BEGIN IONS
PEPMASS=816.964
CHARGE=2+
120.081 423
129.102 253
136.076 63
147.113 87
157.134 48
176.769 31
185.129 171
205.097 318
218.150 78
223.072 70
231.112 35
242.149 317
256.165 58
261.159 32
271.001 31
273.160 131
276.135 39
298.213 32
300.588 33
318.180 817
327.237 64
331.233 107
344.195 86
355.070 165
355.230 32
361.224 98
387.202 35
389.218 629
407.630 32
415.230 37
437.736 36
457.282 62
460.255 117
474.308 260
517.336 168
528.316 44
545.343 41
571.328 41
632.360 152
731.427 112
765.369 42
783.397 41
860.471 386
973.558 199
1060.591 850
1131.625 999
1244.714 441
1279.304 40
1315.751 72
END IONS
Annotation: 147.113 (y1); 218.150 (y2); 331.233 (y3); 517.336 (y5); 632.360 (y6); 731.427 (y7); 860.471 (y8); 973.558 (y9); 1060.591 (y10); 1131.625 (y11); 1244.714 (y12); 1315.751 (y13); 205.097 (b2); 318.180 (b3); 389.218 (b4); 129.102 (y1-18); 361.224 (a4); 157.134 (internal LA-28); 185.129 (internal LA); 242.149 (internal GLA); 256.165 (internal ALA); 298.213 (internal LAL); 120.081 (immonium F)
Top candidate: FGLALASIEVDSVLAK - firm, 99%
Modified residues: none | Formula: C75H125N17O23 | Calculated monoisotopic mass: 1631.9134 Da | Share of listed intensity explained: 81% | Bonds covered: 13 of 15 | Organism: Nitrososphaera viennensis | Precursor neutral mass: 1631.913 Da | Residues the ladder does not order: F1-G2, S12-V13

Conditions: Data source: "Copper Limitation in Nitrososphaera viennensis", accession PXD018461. Sample from Nitrososphaera viennensis EN76. The digesting enzyme was trypsin. MS/MS acquired on Q Exactive Plus. Fragment peaks have been charge-reduced to 1+ wherever their charge could be determined.